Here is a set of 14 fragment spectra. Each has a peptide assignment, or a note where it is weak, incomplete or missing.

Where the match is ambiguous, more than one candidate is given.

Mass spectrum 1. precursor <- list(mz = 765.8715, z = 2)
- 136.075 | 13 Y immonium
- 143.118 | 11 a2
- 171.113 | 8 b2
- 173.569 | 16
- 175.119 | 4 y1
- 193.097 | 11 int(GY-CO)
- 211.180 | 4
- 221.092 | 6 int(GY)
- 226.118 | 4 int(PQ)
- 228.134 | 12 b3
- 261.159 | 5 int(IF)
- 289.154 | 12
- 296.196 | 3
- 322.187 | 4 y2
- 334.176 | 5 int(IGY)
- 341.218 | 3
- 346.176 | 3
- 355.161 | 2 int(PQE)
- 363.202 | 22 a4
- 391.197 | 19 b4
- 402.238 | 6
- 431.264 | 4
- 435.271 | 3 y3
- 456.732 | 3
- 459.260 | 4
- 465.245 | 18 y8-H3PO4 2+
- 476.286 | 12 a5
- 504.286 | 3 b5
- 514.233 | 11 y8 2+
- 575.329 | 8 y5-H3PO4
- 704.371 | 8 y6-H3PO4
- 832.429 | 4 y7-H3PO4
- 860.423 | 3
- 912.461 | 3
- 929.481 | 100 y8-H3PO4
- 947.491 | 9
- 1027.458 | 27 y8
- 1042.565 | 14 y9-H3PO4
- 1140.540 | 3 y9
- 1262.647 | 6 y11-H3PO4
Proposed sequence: GIGYLPQES[Phospho]AIFR
Match confidence: 45%
Alternatives: GIGYLPQEAS[Phospho]IFR (confidence 30%)

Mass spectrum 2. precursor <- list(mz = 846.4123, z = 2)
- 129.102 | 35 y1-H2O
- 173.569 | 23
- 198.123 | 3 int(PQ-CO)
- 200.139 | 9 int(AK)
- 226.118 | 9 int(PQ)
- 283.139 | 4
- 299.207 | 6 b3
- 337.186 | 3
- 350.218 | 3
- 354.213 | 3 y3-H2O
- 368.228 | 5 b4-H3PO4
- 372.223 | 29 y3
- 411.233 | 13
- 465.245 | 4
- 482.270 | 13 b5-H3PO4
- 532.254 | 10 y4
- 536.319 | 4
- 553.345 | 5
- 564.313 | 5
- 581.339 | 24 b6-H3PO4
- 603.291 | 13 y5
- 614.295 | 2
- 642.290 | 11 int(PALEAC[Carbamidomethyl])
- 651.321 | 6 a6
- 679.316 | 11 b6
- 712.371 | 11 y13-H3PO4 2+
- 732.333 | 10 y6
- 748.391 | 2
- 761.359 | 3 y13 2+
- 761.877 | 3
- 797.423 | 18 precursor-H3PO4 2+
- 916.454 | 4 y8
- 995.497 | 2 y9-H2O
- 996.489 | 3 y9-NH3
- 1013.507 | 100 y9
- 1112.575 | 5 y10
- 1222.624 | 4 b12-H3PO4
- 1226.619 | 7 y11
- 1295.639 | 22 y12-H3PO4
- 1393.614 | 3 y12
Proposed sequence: VAKS[Phospho]NVPALEAC[Carbamidomethyl]PQK
Match confidence: 99%
Monoisotopic mass: 1690.8114 Da
Precursor error: -0.8 ppm
Bond coverage: 10 of 14
Stretches of unproven order: V1-A2, A8-L9, P13-K15

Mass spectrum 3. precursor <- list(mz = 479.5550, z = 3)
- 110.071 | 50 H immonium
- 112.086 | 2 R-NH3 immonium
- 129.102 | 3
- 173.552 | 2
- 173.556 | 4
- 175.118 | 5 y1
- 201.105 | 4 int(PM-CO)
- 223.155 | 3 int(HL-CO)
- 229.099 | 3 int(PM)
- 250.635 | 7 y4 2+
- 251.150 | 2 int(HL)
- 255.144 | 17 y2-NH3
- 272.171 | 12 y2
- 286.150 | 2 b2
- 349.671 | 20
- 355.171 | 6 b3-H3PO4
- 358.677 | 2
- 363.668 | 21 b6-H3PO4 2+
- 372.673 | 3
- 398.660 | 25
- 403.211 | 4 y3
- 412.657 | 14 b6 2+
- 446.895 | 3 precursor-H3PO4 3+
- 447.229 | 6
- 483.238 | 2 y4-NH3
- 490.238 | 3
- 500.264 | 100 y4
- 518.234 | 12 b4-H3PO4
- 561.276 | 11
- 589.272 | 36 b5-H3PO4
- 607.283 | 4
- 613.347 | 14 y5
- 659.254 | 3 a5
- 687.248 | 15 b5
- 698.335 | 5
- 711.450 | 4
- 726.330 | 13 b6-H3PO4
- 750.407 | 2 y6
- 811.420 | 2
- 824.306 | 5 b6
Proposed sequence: RES[Phospho]YAHLPMPR
Match confidence: 99%
Monoisotopic mass: 1435.6432 Da
Precursor error: +0.0 ppm
Bond coverage: 7 of 10
Stretches of unproven order: R1-E2, S3-A5

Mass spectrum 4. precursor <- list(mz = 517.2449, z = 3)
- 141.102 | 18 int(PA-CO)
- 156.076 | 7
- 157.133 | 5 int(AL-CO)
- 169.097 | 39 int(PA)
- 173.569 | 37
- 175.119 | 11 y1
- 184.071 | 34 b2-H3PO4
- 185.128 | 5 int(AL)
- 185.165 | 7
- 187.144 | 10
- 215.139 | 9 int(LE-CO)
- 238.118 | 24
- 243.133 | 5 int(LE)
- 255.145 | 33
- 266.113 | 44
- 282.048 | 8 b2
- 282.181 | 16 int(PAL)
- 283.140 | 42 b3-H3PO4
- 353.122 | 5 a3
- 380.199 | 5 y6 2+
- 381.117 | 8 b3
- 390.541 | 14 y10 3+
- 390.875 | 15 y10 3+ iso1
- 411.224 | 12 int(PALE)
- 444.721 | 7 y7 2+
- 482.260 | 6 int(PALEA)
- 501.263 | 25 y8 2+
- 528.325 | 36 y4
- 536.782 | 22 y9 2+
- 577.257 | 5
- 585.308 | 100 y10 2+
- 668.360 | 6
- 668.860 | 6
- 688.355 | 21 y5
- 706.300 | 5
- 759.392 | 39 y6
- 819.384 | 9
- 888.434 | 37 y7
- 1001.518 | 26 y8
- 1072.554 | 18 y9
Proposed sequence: S[Phospho]NVPALEAC[Carbamidomethyl]PQKR
Match confidence: 99%
Monoisotopic mass: 1548.7120 Da
Precursor error: +0.6 ppm
Bond coverage: 9 of 12
Stretches of unproven order: S1-N2, P10-K12

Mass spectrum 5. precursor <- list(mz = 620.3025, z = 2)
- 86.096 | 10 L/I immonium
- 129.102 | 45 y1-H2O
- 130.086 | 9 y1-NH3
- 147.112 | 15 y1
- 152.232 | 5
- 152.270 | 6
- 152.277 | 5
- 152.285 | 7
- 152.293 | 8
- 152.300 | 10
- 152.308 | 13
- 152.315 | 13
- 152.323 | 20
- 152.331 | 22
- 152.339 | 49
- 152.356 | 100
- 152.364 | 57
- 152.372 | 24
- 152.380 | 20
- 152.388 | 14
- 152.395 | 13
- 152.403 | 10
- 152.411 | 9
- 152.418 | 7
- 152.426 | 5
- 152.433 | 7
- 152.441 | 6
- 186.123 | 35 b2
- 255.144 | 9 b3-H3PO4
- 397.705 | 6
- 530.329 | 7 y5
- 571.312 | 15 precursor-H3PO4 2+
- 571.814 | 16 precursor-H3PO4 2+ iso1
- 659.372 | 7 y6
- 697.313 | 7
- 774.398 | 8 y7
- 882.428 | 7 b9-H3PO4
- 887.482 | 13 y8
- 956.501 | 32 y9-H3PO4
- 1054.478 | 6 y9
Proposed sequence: GKS[Phospho]LDEAQAIK
Match confidence: 99%
Monoisotopic mass: 1238.5908 Da
Precursor error: -0.3 ppm
Bond coverage: 6 of 10
Stretches of unproven order: G1-K2, A7-I10

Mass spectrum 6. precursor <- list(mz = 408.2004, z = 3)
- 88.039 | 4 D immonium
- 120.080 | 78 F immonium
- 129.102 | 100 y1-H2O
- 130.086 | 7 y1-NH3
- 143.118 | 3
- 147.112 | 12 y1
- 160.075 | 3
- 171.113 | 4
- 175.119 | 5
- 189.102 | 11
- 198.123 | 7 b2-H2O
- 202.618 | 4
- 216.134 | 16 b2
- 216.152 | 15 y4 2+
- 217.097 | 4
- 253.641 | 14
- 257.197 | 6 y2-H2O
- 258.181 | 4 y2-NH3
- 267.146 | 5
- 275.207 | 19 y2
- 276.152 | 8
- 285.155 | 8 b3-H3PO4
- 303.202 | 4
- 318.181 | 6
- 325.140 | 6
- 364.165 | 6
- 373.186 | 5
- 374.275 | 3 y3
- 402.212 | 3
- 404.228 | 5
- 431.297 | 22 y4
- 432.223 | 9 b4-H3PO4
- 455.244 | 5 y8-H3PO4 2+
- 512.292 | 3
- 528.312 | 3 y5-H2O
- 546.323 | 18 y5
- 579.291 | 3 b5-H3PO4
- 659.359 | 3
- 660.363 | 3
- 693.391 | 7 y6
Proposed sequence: SKS[Phospho]FFDGVKK
Match confidence: 98%
Monoisotopic mass: 1221.5795 Da
Precursor error: -0.1 ppm
Bond coverage: 7 of 9
Stretches of unproven order: S1-K2, S3-F4

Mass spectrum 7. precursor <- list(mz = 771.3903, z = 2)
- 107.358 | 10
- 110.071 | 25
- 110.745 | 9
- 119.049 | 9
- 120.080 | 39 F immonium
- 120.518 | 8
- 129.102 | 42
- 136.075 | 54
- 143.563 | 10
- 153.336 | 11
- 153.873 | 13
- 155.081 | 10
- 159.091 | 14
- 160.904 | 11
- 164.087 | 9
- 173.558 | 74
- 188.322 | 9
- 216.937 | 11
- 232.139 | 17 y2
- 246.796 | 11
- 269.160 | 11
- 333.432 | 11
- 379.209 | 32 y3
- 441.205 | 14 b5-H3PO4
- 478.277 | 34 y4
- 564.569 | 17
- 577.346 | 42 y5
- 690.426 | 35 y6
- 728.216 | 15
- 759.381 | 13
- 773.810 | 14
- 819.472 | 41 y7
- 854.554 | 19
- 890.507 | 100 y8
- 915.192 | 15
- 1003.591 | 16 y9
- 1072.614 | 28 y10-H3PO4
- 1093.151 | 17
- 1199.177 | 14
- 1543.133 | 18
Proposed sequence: LGSNS[Phospho]LAELVVFGR
Match confidence: 95%
Alternatives: LGS[Phospho]NSLAELVVFGR (confidence 5%)
Monoisotopic mass: 1540.7651 Da
Precursor error: +0.6 ppm
Bond coverage: 8 of 13
Stretches of unproven order: L1-S5, G13-R14

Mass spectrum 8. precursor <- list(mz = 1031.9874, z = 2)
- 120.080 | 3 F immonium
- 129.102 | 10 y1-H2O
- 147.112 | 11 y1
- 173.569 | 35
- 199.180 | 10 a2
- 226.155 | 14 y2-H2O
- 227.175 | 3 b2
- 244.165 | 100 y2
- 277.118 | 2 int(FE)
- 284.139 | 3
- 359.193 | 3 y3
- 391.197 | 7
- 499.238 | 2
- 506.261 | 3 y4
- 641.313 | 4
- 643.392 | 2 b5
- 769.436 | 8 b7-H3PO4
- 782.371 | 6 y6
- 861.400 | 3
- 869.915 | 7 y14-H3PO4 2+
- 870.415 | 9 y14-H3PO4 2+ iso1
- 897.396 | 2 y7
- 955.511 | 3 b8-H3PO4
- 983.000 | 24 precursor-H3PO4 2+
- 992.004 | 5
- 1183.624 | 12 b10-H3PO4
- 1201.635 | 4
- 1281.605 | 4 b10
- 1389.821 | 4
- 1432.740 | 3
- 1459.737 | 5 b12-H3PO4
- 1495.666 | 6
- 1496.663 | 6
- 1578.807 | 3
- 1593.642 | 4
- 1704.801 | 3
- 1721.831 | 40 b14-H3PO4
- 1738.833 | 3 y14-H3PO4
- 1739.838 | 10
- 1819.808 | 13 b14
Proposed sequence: IIPYRGS[Phospho]WLDFEFDPK
Match confidence: 99%
Monoisotopic mass: 2061.9601 Da
Precursor error: +0.1 ppm
Bond coverage: 8 of 15
Stretches of unproven order: P3-R5, G6-L9, F11-E12

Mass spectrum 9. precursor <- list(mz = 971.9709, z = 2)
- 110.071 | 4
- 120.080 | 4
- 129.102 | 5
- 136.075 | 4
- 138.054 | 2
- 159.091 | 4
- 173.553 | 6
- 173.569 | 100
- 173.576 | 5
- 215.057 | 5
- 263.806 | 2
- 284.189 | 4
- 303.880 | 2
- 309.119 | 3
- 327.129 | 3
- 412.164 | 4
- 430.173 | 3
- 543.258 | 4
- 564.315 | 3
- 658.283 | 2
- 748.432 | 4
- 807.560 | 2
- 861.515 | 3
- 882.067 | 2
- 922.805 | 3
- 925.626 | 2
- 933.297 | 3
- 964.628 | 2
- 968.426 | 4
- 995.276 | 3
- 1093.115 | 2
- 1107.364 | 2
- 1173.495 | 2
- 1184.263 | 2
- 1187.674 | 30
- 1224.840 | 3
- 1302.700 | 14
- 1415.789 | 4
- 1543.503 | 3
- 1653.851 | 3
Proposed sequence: unidentified

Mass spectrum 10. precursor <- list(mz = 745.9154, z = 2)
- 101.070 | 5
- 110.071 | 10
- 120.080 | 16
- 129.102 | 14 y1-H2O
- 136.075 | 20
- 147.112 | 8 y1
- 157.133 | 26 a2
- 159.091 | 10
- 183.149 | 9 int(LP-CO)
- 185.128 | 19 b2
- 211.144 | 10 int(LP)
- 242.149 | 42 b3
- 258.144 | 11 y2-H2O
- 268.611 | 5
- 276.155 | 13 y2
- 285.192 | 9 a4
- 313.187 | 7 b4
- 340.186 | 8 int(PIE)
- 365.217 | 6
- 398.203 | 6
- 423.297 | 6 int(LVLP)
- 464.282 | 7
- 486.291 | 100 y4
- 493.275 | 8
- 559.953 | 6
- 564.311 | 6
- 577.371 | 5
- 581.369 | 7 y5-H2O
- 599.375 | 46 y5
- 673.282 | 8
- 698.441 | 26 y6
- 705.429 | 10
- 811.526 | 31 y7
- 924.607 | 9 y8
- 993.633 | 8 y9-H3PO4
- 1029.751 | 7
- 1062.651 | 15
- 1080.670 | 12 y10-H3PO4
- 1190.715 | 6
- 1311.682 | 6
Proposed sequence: ALGASS[Phospho]ILVLPIEK
Match confidence: 75%
Alternatives: ALGAS[Phospho]SILVLPIEK (confidence 20%)

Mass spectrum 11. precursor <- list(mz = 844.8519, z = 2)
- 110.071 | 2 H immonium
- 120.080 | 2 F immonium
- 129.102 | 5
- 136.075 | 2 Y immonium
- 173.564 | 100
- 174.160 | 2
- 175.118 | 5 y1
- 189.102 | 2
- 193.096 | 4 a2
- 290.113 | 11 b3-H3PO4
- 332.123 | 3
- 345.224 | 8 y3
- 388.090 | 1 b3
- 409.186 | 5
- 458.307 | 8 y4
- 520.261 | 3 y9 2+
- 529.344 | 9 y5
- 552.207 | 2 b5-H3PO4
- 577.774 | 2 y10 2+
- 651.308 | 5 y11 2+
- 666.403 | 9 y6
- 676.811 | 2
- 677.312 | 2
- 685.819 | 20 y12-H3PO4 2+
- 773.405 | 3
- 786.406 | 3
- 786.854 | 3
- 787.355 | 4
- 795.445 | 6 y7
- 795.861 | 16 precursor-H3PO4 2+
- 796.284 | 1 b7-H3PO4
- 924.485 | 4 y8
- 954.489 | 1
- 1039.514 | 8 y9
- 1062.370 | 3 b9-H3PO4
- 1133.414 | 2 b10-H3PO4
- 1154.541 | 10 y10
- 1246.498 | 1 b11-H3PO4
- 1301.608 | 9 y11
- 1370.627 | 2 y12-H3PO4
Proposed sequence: GYS[Phospho]FDDEEHALGLR
Match confidence: 99%
Monoisotopic mass: 1687.6879 Da
Precursor error: +0.8 ppm
Bond coverage: 10 of 13
Stretches of unproven order: G1-S3, G12-L13

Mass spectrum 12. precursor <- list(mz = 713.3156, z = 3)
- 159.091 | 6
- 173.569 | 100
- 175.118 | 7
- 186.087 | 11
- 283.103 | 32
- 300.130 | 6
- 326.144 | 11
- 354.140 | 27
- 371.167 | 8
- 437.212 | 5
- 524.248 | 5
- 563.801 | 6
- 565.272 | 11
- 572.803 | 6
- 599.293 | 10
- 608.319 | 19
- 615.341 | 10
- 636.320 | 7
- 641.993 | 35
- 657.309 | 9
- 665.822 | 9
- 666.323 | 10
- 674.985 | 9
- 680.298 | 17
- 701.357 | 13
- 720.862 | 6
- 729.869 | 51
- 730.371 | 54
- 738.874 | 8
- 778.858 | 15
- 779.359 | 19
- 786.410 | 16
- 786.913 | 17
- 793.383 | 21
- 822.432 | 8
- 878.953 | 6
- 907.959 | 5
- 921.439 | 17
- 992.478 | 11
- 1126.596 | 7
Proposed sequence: no peptide assigned

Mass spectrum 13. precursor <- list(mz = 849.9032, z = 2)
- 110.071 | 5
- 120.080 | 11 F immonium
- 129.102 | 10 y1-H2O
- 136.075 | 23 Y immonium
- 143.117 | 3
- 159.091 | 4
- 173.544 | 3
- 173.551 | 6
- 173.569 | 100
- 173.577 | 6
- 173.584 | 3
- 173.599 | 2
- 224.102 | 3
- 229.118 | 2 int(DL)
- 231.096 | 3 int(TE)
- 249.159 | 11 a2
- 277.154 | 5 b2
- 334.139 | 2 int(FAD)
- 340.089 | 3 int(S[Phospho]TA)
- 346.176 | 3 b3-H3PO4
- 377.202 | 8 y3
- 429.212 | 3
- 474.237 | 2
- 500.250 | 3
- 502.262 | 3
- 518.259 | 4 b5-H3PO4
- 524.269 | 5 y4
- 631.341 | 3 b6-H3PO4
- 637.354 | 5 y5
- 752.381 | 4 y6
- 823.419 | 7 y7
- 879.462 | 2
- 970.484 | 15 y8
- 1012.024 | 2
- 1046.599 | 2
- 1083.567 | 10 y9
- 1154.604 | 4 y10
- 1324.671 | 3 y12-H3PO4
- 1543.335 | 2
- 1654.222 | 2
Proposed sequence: YLS[Phospho]TALFADLFTEK
Match confidence: 85%
Alternatives: YLST[Phospho]ALFADLFTEK (confidence 10%)
Monoisotopic mass: 1697.7954 Da
Precursor error: -2.1 ppm
Bond coverage: 9 of 13
Stretches of unproven order: Y1-L2, S3-T4, T12-K14

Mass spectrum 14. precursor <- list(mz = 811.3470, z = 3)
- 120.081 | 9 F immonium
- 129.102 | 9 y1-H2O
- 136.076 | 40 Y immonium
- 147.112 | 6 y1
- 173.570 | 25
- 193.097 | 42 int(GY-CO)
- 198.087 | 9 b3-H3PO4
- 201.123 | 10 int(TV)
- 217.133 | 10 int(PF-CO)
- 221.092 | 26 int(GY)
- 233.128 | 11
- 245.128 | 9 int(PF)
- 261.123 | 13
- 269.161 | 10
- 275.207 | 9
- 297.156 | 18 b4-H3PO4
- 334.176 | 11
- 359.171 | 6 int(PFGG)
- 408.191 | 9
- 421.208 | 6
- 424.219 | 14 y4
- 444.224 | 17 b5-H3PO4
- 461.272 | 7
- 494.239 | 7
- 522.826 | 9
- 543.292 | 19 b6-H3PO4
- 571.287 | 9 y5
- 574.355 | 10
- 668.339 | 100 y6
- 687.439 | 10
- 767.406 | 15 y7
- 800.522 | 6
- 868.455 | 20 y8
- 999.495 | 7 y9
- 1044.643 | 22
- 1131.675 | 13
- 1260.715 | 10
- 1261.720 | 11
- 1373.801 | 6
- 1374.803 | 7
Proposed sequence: AGS[Phospho]VFVNNYNDGDMTVPFGGYK
Match confidence: 99%
Monoisotopic mass: 2431.0192 Da
Precursor error: -0.0 ppm
Bond coverage: 7 of 21
Stretches of unproven order: A1-D13, G19-Y21

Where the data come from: The study covers Escherichia coli and Homo sapiens.